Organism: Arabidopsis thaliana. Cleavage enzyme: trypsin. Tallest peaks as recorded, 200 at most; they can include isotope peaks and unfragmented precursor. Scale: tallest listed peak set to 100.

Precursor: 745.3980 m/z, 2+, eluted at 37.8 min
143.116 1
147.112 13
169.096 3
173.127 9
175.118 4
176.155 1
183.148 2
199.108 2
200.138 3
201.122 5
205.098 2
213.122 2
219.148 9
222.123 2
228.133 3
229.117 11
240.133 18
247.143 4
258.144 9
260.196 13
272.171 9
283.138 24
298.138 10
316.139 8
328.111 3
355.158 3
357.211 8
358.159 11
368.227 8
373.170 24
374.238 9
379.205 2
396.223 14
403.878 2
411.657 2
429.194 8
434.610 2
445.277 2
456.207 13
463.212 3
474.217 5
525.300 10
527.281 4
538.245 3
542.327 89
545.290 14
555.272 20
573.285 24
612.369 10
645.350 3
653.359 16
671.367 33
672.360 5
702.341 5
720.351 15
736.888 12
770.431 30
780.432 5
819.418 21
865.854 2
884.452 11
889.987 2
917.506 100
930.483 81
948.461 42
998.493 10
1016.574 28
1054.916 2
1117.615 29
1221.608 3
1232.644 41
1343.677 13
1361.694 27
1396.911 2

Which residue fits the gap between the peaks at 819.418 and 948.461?
The gap comes to 129.043. The residue that fits is glutamate (E), residue mass 129.043.

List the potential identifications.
{"KEDTVFVEPANIK": "99%"}

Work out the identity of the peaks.
y1 +K at 147.112 | y2 +I at 260.196 | y3 +N at 374.238 | y4 +A at 445.277 | y5 +P at 542.327 | y6 +E at 671.367 | y7 +V at 770.431 | y8 +F at 917.506 | y9 +V at 1016.574 | y10 +T at 1117.615 | y11 +D at 1232.644 | y12 +E at 1361.694 | b2 +KE at 258.144 | b3 +D at 373.170 | b4 +T at 474.217 | b5 +V at 573.285 | b6 +F at 720.351 | b7 +V at 819.418 | b8 +E at 948.461 | b12 at 1343.677 | y3-NH3 at 357.211 | y5-NH3 at 525.300 | y6-H2O at 653.359 | b2-H2O at 240.133 | b3-H2O at 355.158 | b4-H2O at 456.207 | b5-H2O at 555.272 | b6-H2O at 702.341 | a5 at 545.290 | precursor-NH3++ at 736.888 | int PA at 169.096 | int TV-CO at 173.127 | int NI-CO at 200.138 | int TV at 201.122 | int VF-CO at 219.148 | int NI at 228.133 | int VE at 229.117 | int VF at 247.143 | int PAN at 283.138 | int EPA at 298.138 | int PANI at 396.223

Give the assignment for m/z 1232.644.
Assignment for m/z 1232.644: y11, i.e. the last 11 residues (DTVFVEPANIK), charge 1+.

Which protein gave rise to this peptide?
GBF-interacting protein 1 N-terminal domain-containing protein (Q9LVK1), residues 73 to 85 (other genes whose proteins hold it: 2).

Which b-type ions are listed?
b2, b3, b4, b5, b6, b7, b8 and b12.

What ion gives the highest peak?
The signal at m/z 917.506 corresponds to y8, namely the last 8 residues (FVEPANIK), charge 1+.